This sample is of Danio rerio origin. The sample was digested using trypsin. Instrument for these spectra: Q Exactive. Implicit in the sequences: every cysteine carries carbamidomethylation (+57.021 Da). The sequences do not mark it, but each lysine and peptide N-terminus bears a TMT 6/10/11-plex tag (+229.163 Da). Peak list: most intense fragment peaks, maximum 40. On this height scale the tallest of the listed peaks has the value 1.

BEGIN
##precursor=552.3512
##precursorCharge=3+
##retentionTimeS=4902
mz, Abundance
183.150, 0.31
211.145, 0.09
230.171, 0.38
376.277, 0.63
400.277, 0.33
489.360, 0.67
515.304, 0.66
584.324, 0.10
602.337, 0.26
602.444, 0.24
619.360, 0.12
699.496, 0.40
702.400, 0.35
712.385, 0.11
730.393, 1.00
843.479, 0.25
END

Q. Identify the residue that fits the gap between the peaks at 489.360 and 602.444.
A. Gap: 113.084 | Match: leucine or isoleucine (L/I) | Residue mass: 113.084

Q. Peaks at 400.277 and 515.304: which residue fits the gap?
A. A residue mass of 115.027, that of aspartate (D), matches the observed gap of 115.027.

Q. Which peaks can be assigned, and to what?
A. 183.150 = internal LP-CO | 211.145 = internal LP | 230.171 = whole tag | 376.277 = y1 | 400.277 = b2 | 489.360 = y2 | 515.304 = b3 | 584.324 = b4-H2O | 602.337 = b4 | 602.444 = y3 | 699.496 = y4 | 702.400 = a5 | 712.385 = b5-H2O | 730.393 = b5 | 843.479 = b6

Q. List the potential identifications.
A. AVDSQLLPLIK
Confidence: confident
Alternatives: n/a

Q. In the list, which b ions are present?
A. b2, b3, b4, b5 and b6.

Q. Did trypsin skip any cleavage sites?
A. No missed sites.

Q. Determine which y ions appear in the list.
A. y1, y2, y3 and y4.

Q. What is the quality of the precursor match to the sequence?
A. The deviation from the calculated m/z of 552.3551 is -7.1 ppm.